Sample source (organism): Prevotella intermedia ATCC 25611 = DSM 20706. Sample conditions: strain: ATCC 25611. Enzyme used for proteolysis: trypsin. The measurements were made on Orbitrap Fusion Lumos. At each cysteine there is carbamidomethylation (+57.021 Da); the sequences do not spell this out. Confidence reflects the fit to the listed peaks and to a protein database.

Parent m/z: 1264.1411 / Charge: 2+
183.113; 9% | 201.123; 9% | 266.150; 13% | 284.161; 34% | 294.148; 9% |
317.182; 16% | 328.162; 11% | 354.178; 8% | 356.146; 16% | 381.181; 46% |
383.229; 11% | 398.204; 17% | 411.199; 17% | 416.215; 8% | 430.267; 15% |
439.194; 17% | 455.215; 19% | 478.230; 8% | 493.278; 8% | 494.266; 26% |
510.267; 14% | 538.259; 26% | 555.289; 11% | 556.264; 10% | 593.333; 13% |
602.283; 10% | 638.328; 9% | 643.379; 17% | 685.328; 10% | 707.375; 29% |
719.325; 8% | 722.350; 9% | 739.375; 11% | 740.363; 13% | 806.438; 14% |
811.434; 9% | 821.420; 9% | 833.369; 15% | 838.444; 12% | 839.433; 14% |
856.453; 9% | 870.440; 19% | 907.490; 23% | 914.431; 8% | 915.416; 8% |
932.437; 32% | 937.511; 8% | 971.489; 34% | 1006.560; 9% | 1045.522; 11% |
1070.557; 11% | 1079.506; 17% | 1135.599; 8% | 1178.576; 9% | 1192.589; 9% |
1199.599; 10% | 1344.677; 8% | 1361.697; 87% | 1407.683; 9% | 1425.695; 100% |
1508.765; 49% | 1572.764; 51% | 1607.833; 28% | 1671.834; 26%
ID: ISTVGANGGVVFPEEVTYNVISM[Oxidation]K [0.99]
Modifications: oxidation on M23 | Molecular formula: C112H179N27O37S | Monoisotopic mass: 2526.2676 Da | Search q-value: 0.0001 | Measured neutral mass: 2526.268 Da
Peaks accounted for: 1425.695 y12; 1361.697 y12-CH4SO; 1572.764 y13; 1508.765 y13-CH4SO; 381.181 y3; 284.161 b3-H2O; 971.489 y8; 707.375 y6; 1607.833 y14-CH4SO; 494.266 y4; 1671.834 y14; 907.490 y8-CH4SO; 870.440 y7; 455.215 internal PEEV; 643.379 y6-CH4SO; 356.146 internal PEE; 317.182 y3-CH4SO; 430.267 y4-CH4SO; 839.433 b10-NH3; 806.438 y7-CH4SO; 593.333 y5; 740.363 b9-NH3; 838.444 b10-H2O; 328.162 internal NGGV; 1070.557 y9; 383.229 b4-H2O; 739.375 b9-H2O; 556.264 internal PEEVT; 1199.599 y10; 183.113 b2-H2O; 856.453 b10; 294.148 y2; 201.123 b2; 1407.683 y12-H2O; 1006.560 y9-CH4SO; 1135.599 y10-CH4SO; 478.230 internal VTYN; 719.325 internal PEEVTY; 937.511 b11-H2O